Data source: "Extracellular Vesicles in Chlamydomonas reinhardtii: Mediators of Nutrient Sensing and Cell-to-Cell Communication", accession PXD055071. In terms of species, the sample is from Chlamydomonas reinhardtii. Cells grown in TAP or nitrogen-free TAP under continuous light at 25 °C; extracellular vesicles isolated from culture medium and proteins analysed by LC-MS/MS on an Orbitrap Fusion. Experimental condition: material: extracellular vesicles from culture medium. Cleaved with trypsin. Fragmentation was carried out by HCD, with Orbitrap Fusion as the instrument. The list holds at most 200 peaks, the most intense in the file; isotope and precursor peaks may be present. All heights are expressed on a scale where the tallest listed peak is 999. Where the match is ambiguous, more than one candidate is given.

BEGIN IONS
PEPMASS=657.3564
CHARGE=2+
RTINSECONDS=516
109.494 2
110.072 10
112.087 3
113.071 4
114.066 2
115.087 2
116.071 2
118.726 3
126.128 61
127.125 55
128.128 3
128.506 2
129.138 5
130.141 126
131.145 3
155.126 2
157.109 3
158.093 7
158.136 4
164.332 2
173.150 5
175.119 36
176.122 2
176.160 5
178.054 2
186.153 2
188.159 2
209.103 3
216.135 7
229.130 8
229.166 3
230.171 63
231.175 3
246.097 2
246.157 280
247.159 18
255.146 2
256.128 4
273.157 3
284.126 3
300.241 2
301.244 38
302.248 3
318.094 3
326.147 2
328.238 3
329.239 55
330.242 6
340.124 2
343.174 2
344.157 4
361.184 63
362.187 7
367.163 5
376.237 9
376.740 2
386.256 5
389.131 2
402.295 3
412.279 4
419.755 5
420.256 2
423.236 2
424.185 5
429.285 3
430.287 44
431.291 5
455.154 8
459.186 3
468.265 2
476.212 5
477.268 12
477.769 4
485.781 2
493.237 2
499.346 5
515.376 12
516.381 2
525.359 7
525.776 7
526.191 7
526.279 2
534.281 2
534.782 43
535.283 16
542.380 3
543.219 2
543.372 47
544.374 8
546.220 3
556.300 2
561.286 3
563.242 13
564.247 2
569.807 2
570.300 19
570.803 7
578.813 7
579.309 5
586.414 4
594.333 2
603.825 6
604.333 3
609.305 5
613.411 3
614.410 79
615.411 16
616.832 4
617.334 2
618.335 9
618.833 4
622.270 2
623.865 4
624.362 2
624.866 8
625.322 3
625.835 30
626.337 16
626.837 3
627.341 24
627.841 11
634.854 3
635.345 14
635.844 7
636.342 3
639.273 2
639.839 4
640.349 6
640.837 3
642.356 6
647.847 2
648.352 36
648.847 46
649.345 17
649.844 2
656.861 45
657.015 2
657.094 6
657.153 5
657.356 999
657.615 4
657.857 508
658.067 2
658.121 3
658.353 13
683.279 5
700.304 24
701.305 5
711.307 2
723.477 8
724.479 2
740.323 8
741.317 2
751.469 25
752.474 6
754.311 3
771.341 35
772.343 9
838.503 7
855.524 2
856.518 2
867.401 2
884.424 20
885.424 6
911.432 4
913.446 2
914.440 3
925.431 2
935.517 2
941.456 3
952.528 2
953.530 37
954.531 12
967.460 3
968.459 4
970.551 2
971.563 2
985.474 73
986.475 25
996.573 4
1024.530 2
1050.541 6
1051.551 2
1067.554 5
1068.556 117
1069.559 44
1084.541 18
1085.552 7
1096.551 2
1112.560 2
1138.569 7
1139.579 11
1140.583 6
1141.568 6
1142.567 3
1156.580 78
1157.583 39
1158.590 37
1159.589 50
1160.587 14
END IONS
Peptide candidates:
#1 (+229.16)-VTIAHSDDAR (confidence 99%)
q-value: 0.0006
Protein's organism: Chlamydomonas reinhardtii
Residues whose order the peaks leave open: none
Ion assignments: immonium H = 110.072; immonium R-17 = 112.087; reporter ion = 126.128; reporter ion = 127.125; reporter ion = 128.128; reporter ion = 129.138; reporter ion = 130.141; reporter ion = 131.145; y1-18 = 157.109; y1-17 = 158.093; y1 = 175.119; y1 13C = 176.122; internal-AH = 209.103; y2-17 = 229.130; tag ion = 230.171; tag ion 13C = 231.175; y2 = 246.157; y2 13C = 247.159; a1 = 301.244; a1 13C = 302.248; internal-SDD = 318.094; b1 = 329.239; b1 13C = 330.242; internal-HSD = 340.124; y3-18 = 343.174; y3-17 = 344.157; y3 = 361.184; y3 13C = 362.187; b5^2 = 376.237; b5^2 13C = 376.740; internal-SDDA = 389.131; a2 = 402.295; b2-18 = 412.279; b6^2 = 419.755; b6^2 13C = 420.256; internal-TIAH = 423.236; b2 = 430.287; b2 13C = 431.291; internal-HSDD = 455.154; y4-17 = 459.186; b7-18^2 = 468.265; y4 = 476.212; b7^2 = 477.268; b7^2 13C = 477.769; y9^2 = 493.237; a3 = 515.376; a3 13C = 516.381; b3-18 = 525.359; b8-18^2 = 525.776; b8-18^2 13C = 526.279; b8^2 = 534.782; b8^2 13C = 535.283; b3 = 543.372; b3 13C = 544.374; y5-17 = 546.220; y5 = 563.242; y5 13C = 564.247; b9^2 = 570.300; b9^2 13C = 570.803; a4 = 586.414; b4 = 614.410; b4 13C = 615.411; p-18^2 = 648.352; p-17^2 = 648.847; p-17^2 13C = 649.345; p-17^2 13C2 = 649.844; p^2 = 657.356; p^2 13C = 657.857; p^2 13C2 = 658.353; y6-17 = 683.279; y6 = 700.304; y6 13C = 701.305; a5 = 723.477; a5 13C = 724.479; b5 = 751.469; b5 13C = 752.474; y7-17 = 754.311; y7 = 771.341; y7 13C = 772.343; b6 = 838.503; y8-17 = 867.401; y8 = 884.424; y8 13C = 885.424; b7-18 = 935.517; b7 = 953.530; b7 13C = 954.531; y9-18 = 967.460; y9-18 13C = 968.459; y9 = 985.474; y9 13C = 986.475; b8-18 = 1050.541; b8-18 13C = 1051.551; b8 = 1068.556; b8 13C = 1069.559